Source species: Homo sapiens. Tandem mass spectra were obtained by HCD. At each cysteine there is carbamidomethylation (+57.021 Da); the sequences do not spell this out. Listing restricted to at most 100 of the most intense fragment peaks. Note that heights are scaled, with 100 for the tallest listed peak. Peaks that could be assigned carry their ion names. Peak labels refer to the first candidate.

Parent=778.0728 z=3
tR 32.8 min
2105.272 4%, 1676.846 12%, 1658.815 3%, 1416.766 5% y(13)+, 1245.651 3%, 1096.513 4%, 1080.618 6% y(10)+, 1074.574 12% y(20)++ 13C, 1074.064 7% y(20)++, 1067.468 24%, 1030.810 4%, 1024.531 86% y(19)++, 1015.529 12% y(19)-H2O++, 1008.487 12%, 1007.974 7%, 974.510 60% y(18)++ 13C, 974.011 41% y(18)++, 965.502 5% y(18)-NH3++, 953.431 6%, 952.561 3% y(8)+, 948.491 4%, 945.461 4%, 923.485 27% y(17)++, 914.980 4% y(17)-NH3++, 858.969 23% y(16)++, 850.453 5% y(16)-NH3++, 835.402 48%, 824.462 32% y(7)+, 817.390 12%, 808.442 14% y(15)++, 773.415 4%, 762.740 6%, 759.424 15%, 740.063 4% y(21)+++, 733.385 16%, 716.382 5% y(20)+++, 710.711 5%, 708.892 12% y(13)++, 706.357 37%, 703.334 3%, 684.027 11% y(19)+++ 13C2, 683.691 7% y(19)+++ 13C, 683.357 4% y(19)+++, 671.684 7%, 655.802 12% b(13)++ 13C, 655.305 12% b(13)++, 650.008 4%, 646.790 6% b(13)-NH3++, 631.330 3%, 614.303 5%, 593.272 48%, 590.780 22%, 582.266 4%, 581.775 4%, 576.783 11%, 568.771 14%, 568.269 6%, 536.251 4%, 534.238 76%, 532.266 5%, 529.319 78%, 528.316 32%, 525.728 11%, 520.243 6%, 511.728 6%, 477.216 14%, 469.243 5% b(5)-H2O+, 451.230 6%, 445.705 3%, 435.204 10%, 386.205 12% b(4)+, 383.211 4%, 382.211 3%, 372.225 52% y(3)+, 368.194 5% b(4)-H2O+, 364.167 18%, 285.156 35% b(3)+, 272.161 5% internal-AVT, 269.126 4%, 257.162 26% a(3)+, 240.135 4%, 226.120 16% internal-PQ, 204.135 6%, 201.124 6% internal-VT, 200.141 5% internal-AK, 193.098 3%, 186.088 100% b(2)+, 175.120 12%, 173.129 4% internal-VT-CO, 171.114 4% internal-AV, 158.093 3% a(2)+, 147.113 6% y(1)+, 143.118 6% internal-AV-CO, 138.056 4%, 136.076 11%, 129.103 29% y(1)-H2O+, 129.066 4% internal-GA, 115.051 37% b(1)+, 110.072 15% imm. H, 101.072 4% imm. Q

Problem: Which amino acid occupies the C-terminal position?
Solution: The residue is lysine (K).

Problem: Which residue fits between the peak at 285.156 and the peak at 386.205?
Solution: The residue mass of threonine (T) is 101.048, which matches the gap of 101.049.

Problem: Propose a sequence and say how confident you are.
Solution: [Carbamyl]-AAVTTETAQHAQGAKPQVQPQK [99%]